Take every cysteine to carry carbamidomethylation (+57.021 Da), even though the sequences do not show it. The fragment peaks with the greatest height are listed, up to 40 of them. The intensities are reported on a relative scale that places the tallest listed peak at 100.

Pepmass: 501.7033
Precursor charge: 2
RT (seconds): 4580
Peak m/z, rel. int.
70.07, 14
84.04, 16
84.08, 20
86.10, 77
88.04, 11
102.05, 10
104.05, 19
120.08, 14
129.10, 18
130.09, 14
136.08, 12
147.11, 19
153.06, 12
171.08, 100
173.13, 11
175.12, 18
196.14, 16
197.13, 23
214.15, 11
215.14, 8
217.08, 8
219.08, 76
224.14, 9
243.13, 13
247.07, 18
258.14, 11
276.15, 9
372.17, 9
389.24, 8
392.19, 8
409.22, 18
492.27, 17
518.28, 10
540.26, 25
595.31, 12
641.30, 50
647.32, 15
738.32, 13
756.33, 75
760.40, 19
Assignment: DMDTMSFR
How sure: 0.99
Theoretical neutral mass: 1001.3947 Da
Intensity explained: 40%
Bond coverage: 5 of 7
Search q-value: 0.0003
Neutral mass: 1001.392 Da
Order not shown by the fragments: D1-M2, S6-F7
Ions assigned:
  175.12 y1
  409.22 y3
  540.26 y4
  641.30 y5
  756.33 y6
  247.07 b2
  392.19 y3-NH3
  738.32 y6-H2O
  88.04 a1
  219.08 a2
  104.05 immonium M
  120.08 immonium F

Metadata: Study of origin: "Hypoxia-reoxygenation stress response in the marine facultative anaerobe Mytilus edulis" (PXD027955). Organism of origin: Mytilus edulis. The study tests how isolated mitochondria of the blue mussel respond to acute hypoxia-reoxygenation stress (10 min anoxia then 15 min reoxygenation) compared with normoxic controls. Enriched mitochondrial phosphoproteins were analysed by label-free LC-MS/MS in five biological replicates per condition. Experimental condition: material: digestive gland mitochondria; extract: phosphoprotein enrichment; treatment: hypoxia-reoxygenation (10 min anoxia, 15 min reoxygenation). Protein cleavage by trypsin. The mass spectrometer was Q Exactive.